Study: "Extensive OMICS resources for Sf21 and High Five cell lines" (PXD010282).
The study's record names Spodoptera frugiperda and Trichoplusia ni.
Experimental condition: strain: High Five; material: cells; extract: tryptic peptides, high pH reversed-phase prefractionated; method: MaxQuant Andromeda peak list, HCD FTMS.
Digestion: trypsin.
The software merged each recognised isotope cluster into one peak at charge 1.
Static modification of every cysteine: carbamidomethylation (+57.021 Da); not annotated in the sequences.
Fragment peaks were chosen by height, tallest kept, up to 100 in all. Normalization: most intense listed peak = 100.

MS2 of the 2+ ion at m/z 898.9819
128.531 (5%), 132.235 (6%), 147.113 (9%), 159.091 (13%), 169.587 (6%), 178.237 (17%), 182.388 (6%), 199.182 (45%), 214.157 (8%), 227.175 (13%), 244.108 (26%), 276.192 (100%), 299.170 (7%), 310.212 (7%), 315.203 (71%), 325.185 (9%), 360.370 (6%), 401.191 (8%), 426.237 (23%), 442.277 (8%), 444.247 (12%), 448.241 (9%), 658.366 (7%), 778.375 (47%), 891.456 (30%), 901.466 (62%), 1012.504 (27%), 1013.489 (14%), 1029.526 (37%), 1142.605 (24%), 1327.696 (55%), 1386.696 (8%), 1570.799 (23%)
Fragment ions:
- y1+, 147.113
- immonium W, 159.091
- a2+, 199.182
- b2+, 227.175
- int. GW, 244.108
- int. GQI, 299.170
- y3+, 315.203
- y4-H2O+, 426.237
- y4+, 444.247
- y6+, 658.366
- y9+, 901.466
- y10-NH3+, 1012.504
- y10+, 1029.526
- y11+, 1142.605
- y13+, 1327.696
- y15+, 1570.799
Peptide call: LIGWGQIQGGETIEPAK
Estimated confidence: very strong
Also possible: none in contention
PTMs: none; Molecular formula: C81H129N21O25; Calculated mass: 1795.9468 Da; Explained intensity: 61%; Stretches of unproven order: G3-W4, G5-Q6, G9-E11, T12-I13, P15-A16